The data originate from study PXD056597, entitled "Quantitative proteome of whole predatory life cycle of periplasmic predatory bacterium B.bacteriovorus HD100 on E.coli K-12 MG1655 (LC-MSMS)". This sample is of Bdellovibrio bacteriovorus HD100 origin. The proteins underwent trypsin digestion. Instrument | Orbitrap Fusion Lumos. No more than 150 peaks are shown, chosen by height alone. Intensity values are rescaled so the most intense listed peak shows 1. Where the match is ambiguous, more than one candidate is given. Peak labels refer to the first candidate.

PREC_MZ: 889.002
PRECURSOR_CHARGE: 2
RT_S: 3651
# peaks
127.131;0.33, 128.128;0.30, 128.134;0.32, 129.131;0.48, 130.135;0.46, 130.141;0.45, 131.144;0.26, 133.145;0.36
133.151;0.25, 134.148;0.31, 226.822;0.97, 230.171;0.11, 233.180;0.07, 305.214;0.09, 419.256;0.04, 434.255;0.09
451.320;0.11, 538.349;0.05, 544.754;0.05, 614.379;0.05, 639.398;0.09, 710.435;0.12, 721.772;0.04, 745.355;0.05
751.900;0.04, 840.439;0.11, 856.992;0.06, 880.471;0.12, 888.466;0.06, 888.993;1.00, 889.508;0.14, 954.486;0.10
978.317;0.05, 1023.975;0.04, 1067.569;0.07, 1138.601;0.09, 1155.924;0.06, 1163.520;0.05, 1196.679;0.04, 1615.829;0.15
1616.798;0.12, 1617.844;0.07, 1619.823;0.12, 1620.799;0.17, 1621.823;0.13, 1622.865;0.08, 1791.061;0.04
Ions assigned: 451.32: y1 +K[TMTpro], 538.35: y2 +S, 639.40: y3 +T, 710.44: y4 +A, 1196.68: y9, 434.26: b1 +[TMTpro]-E, 840.44: b5, 954.49: b6 +N, 1067.57: b7 +L, 1138.60: b8 +A, 305.21: whole tag, 127.13: reporter ion, 128.13: reporter ion, 128.13: reporter ion, 129.13: reporter ion, 130.14: reporter ion, 130.14: reporter ion, 131.14: reporter ion, 133.15: reporter ion, 133.15: reporter ion, 134.15: reporter ion
Best candidate: [TMTpro]-EFSTANLATSK[TMTpro] - 0.99
Elemental formula: C66[13C]14H131N15[15N]4O25
Monoisotopic mass: 1775.9915 Da
Intensity explained: 53%
Backbone bonds with an ion: 8 of 10
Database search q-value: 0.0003
Protein match: Acyl-UDP-N-acetylglucosamineO-acyltransferase (lpxA, Q6MMX7)
Precursor neutral mass: 1775.989 Da
Order taken from the database: S3-A5